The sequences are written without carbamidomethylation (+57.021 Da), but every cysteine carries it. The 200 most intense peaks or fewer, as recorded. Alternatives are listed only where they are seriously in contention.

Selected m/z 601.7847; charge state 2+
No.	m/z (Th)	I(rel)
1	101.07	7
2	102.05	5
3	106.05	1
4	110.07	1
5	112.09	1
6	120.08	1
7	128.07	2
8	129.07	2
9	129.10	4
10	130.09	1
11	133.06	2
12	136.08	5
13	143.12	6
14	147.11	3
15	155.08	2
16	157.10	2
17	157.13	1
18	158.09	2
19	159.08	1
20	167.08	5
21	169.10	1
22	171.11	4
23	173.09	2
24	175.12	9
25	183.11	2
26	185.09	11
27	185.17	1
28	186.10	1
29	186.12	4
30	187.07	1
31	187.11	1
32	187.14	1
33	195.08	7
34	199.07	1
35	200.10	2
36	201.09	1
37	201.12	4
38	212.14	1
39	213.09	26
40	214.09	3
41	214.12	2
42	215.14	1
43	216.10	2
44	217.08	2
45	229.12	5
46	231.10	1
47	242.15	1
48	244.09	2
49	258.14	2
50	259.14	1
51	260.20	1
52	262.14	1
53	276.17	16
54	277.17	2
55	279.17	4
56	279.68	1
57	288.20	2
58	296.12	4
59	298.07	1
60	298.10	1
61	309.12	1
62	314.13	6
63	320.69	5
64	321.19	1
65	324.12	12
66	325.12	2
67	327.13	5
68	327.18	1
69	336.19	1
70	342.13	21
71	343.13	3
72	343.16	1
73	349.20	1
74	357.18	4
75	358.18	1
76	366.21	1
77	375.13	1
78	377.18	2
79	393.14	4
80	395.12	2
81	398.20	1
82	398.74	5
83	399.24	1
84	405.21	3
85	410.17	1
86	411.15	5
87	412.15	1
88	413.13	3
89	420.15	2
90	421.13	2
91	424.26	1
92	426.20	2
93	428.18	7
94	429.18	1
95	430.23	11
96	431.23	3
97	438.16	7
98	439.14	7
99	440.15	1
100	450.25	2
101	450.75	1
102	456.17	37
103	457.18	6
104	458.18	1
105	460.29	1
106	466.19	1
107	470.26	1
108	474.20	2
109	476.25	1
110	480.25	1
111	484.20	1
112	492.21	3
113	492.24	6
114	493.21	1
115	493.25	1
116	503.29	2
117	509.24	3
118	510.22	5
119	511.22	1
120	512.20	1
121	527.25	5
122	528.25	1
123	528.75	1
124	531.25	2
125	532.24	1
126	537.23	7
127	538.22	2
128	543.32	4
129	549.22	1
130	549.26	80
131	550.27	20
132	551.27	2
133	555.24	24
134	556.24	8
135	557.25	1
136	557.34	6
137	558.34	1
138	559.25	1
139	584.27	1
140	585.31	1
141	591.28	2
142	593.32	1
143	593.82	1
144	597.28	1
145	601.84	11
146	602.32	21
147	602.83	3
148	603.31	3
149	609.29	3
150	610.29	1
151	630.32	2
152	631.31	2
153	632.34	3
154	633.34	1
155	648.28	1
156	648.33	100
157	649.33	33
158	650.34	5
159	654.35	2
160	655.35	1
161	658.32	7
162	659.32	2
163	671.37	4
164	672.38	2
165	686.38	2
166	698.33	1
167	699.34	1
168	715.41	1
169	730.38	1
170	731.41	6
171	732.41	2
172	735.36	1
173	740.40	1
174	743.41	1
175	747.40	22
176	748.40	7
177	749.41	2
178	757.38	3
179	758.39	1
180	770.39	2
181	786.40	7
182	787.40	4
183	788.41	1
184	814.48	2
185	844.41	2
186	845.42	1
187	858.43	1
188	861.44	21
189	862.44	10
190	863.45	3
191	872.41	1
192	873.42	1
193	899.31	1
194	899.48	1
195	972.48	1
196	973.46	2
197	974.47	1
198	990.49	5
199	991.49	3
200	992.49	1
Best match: (+26)-EGENVVGSETR, likely
Observed mass: 1201.555 Da
Assigned peaks: 648.33 is y(6); 549.26 is y(5); 456.17 is b(4); 649.33 is y(6) 13C; 213.09 is b(2); 555.24 is b(5); 747.40 is y(7); 861.44 is y(8); 342.13 is b(3); 550.27 is y(5) 13C; 276.17 is y(2); 324.12 is b(3)-H2O; 185.09 is a(2); 862.44 is y(8) 13C; 175.12 is y(1); 556.24 is b(5) 13C; 748.40 is y(7) 13C; 438.16 is b(4)-H2O; 428.18 is a(4); 439.14 is b(4)-NH3; 195.08 is b(2)-H2O; 537.23 is b(5)-H2O; 457.18 is b(4) 13C; 492.24 is y(4); 314.13 is a(3); 990.49 is y(9); 650.34 is y(6) 13C2; 527.25 is a(5); 102.05 is E immonium; 129.10 is VG-CO internal; 186.12 is NV-CO internal; 405.21 is y(3); 991.49 is y(9) 13C; 343.13 is b(3) 13C; 863.45 is y(8) 13C2; 214.09 is b(2) 13C; 214.12 is NV internal; 244.09 is EN internal; 631.31 is y(6)-NH3; 844.41 is y(8)-NH3; 973.46 is y(9)-NH3; 538.22 is b(5)-NH3; 551.27 is y(5) 13C2; 128.07 is a(1); 277.17 is y(2) 13C; 216.10 is EN-CO internal; 531.25 is y(5)-H2O; 630.32 is y(6)-H2O; 749.41 is y(7) 13C2; 158.09 is y(1)-NH3; 157.10 is VG internal; 217.08 is SE internal; 325.12 is b(3)-H2O 13C; 440.15 is b(4)-NH3 13C; 187.07 is GE internal; 429.18 is a(4) 13C; 259.14 is y(2)-NH3; 159.08 is GE-CO internal; 845.42 is y(8)-NH3 13C; 343.16 is ENV internal; 493.25 is y(4) 13C; 972.48 is y(9)-H2O; 528.25 is a(5) 13C; 974.47 is y(9)-NH3 13C; 532.24 is y(5)-NH3; 186.10 is a(2) 13C; 458.18 is b(4) 13C2; 557.25 is b(5) 13C2; 199.07 is SE-H2O internal; 112.09 is R-NH3 immonium; 231.10 is ET internal; 992.49 is y(9) 13C2

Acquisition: Digestion of the proteins employed trypsin. MS instrument: Orbitrap Exploris 480 | fragmentation: HCD.